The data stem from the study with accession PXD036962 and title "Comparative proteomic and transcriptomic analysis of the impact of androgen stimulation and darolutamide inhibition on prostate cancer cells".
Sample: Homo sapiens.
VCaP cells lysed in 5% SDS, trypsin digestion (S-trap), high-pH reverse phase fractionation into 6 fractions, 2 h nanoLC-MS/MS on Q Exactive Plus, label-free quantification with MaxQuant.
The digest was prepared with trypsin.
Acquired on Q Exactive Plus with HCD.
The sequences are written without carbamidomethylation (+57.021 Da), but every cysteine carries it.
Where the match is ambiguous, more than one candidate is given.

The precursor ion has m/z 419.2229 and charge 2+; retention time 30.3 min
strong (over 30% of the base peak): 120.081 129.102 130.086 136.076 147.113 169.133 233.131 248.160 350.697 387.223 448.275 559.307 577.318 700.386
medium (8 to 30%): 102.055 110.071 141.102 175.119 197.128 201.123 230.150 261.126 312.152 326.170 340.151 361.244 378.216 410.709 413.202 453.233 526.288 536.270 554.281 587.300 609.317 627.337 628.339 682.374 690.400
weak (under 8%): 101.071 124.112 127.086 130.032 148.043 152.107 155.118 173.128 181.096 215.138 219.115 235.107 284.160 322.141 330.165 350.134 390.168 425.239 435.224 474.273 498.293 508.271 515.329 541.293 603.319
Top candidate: M[Oxidation]IESLTK
ID confidence: confident
Lower-ranked matches: none in contention
Modifications: oxidation on M1
Elemental formula: C35H64N8O13S
Backbone bonds with an ion: 6 of 6
Observed mass: 836.431 Da
Interpreted peaks: Imm-E = 102.055, y_1-H2O = 129.102, y_1-NH3 = 130.086, y_1 = 147.113, b_2-CH4SO = 197.128, y_2-H2O = 230.150, a_2 = 233.131, y_2 = 248.160, b_2 = 261.126, int IES-H2O = 312.152, b_3-CH4SO = 326.170, int IES = 330.165, y_3 = 361.244, prec-CH4SO 2+ = 387.223, b_3 = 390.168, prec-NH3 2+ = 410.709, b_4-CH4SO = 413.202, y_4 = 448.275, b_5-CH4SO = 526.288, y_5-H2O = 559.307, y_5 = 577.318, b_6-CH4SO = 627.337, y_6 = 690.400